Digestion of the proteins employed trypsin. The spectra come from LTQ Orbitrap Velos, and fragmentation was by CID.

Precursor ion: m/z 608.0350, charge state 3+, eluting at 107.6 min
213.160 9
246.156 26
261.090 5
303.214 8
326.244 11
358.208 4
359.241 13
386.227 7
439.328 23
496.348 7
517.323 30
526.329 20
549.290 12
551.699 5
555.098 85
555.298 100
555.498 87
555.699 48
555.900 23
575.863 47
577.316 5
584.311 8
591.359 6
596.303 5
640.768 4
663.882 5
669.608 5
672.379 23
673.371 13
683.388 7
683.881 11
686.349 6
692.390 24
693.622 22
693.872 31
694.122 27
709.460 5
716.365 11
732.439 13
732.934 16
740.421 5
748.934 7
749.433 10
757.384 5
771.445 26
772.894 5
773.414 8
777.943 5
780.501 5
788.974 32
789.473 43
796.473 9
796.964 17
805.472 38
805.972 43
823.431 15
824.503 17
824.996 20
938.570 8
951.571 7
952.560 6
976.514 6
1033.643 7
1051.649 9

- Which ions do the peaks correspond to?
  246.156: y2 +AR; 359.241: y3 +L; 672.379: y6 +ANQ; 771.445: y7 +V; 386.227: y7(2+); 663.882: y14(2+); 692.390: y15(2+) +G; 748.934: y16(2+) +L; 805.472: y17(2+) +I; 213.160: b2 +IV; 326.244: b3 +I; 439.328: b4 +L; 496.348: b5 +G; 709.460: b8 +GGV; 780.501: b9 +A; 938.570: b11 +GT; 1051.649: b12 +I; 584.311: y5-NH3; 683.388: y15-H2O(2+); 683.881: y15-NH3(2+); 740.421: y16-NH3(2+); 796.473: y17-H2O(2+); 796.964: y17-NH3(2+); 1033.643: b12-H2O; 749.433: y16(2+) iso1; 805.972: y17(2+) iso1

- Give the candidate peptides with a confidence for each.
  IVILGGGVAGTIVANQLAR
Estimated confidence: 0.99

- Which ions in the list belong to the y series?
  y2, y3, y6, y7, y14, y15, y16 and y17.

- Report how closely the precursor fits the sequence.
  Error -0.2 ppm vs. calculated m/z 608.0351.

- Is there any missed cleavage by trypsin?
  No missed cleavages.

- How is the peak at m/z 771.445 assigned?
  Assignment for m/z 771.445: y7, i.e. the last 7 residues (VANQLAR), charge 1+.